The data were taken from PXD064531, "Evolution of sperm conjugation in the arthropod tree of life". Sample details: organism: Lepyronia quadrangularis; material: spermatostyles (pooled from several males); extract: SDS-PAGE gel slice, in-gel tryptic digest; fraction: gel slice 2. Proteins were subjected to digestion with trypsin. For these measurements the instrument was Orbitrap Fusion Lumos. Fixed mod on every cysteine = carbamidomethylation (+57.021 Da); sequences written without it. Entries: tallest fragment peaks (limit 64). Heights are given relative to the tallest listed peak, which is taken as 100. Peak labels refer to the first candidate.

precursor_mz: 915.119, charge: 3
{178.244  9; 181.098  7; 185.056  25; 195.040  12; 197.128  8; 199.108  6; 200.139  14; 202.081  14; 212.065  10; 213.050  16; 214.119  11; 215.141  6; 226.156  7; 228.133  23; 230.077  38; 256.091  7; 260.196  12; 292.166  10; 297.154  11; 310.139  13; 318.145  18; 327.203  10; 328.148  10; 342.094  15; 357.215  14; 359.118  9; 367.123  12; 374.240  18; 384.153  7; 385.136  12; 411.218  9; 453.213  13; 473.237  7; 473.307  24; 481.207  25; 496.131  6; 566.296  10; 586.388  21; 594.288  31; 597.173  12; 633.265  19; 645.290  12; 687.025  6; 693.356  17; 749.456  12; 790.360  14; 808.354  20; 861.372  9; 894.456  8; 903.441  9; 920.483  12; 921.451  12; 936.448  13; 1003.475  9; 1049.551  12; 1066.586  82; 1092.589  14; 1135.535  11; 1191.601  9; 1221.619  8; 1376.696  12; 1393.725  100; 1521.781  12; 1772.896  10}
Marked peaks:
internal-PT-H2O 181.098
internal-PT 199.108
internal-LN-CO 200.139
a2 202.081
b2-H2O 212.065
b2-NH3 213.050
internal-VN 214.119
internal-KP 226.156
internal-LN 228.133
b2 230.077
y2 260.196
internal-YK 292.166
internal-PTE-H2O 310.139
internal-PGY 318.145
internal-KPT 327.203
internal-PTE 328.148
b3-NH3 342.094
y3-NH3 357.215
b3 359.118
y3 374.240
internal-GYY 384.153
y4 473.307
internal-PGYY 481.207
y5 586.388
internal-PGYYI 594.288
internal-PTEPGY 645.290
internal-PGYYIV 693.356
y6 749.456
y9-NH3 1049.551
y9 1066.586
y12-NH3 1376.696
y12 1393.725
Top candidate: DNEDGTLNISYKPTEPGYYIVNLK
Conf.: 0.90
Bonds covered: 9 of 23 | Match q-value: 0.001 | Neutral mass: 2742.335 Da | Stretches of unproven order: D1-N2, D4-K12, P13-E15, P16-Y18, L23-K24